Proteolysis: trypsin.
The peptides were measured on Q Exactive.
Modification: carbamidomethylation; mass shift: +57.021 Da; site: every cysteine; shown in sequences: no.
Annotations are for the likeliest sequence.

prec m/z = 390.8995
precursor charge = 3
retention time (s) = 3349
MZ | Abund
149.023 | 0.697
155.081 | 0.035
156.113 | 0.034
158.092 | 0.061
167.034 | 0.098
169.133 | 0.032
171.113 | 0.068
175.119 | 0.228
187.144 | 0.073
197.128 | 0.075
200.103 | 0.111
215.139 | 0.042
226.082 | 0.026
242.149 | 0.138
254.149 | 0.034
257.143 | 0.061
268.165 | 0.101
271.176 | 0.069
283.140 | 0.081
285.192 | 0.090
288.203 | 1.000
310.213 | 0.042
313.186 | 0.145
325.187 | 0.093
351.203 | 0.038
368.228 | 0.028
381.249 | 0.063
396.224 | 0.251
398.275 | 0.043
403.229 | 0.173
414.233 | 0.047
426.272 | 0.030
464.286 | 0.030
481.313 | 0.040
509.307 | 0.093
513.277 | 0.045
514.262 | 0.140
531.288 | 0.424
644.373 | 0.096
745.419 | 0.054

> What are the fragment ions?
158.092 y1-NH3+, 171.113 b2+, 175.119 y1+, 187.144 int. LT-CO, 197.128 int. LT-H2O, 200.103 int. GAA, 215.139 int. LT, 242.149 b3+, 257.143 y4-H2O++, 271.176 y2-NH3+, 285.192 a4+, 288.203 y2+, 313.186 b4+, 398.275 a5+, 403.229 y3+, 426.272 b5+, 509.307 b6-H2O+, 513.277 y4-H2O+, 514.262 y4-NH3+, 531.288 y4+, 644.373 y5+, 745.419 y6+

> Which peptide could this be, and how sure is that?
LGAALTIQDLR
Probability correct: 99%
Lower-ranked matches: none found

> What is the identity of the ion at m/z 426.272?
The annotation at m/z 426.272 is b5+, which stands for the first 5 residues (LGAAL), charge 1+.

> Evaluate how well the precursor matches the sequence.
Compared with the calculated m/z (390.8996), the error amounts to -0.1 ppm.